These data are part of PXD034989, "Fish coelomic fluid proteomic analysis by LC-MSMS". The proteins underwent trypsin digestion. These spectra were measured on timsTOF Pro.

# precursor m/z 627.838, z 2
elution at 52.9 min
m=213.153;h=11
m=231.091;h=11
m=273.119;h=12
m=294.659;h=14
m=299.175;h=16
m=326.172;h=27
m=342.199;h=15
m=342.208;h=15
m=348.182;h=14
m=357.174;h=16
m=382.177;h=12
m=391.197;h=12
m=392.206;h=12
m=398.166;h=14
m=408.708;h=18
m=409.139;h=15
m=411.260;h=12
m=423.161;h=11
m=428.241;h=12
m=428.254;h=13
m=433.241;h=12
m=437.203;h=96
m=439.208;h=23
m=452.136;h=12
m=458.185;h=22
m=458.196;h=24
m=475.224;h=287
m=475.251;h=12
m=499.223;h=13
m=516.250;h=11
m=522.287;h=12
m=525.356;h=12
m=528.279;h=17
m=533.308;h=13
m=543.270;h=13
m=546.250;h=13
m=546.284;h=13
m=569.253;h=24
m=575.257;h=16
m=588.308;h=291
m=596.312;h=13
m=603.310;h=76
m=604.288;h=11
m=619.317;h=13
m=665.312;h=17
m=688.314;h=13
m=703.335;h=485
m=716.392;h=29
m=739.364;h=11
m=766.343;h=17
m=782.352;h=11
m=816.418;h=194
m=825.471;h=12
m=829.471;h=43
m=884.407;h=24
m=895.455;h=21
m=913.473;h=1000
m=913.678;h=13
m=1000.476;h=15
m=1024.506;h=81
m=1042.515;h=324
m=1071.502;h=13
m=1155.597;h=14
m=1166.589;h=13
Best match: VIEPLDIGQDR - very strong, 99%
Calculated monoisotopic mass: 1253.6616 Da
Bond coverage: 7 of 10
Neutral mass: 1253.661 Da
Assignments:
m=213.153;h=11 = unknown
m=231.091;h=11 = unknown
m=273.119;h=12 = y2-17
m=294.659;h=14 = y5(2+)
m=299.175;h=16 = unknown
m=326.172;h=27 = int(PLD)
m=342.199;h=15 = b3
m=342.208;h=15 = unknown
m=348.182;h=14 = unknown
m=357.174;h=16 = unknown
m=382.177;h=12 = unknown
m=391.197;h=12 = unknown
m=392.206;h=12 = unknown
m=398.166;h=14 = unknown
m=408.708;h=18 = unknown
m=409.139;h=15 = unknown
m=411.260;h=12 = unknown
m=423.161;h=11 = unknown
m=428.241;h=12 = unknown
m=428.254;h=13 = unknown
m=433.241;h=12 = unknown
m=437.203;h=96 = unknown
m=439.208;h=23 = unknown
m=452.136;h=12 = unknown
m=458.185;h=22 = unknown
m=458.196;h=24 = y4-17
m=475.224;h=287 = y4
m=475.251;h=12 = unknown
m=499.223;h=13 = unknown
m=516.250;h=11 = unknown
m=522.287;h=12 = unknown
m=525.356;h=12 = unknown
m=528.279;h=17 = unknown
m=533.308;h=13 = unknown
m=543.270;h=13 = unknown
m=546.250;h=13 = unknown
m=546.284;h=13 = unknown
m=569.253;h=24 = unknown
m=575.257;h=16 = unknown
m=588.308;h=291 = y5
m=596.312;h=13 = unknown
m=603.310;h=76 = unknown
m=604.288;h=11 = unknown
m=619.317;h=13 = parent-17(2+)
m=665.312;h=17 = unknown
m=688.314;h=13 = unknown
m=703.335;h=485 = y6
m=716.392;h=29 = unknown
m=739.364;h=11 = unknown
m=766.343;h=17 = unknown
m=782.352;h=11 = unknown
m=816.418;h=194 = y7
m=825.471;h=12 = unknown
m=829.471;h=43 = unknown
m=884.407;h=24 = unknown
m=895.455;h=21 = y8-18
m=913.473;h=1000 = y8
m=913.678;h=13 = unknown
m=1000.476;h=15 = unknown
m=1024.506;h=81 = y9-18
m=1042.515;h=324 = y9
m=1071.502;h=13 = unknown
m=1155.597;h=14 = y10
m=1166.589;h=13 = unknown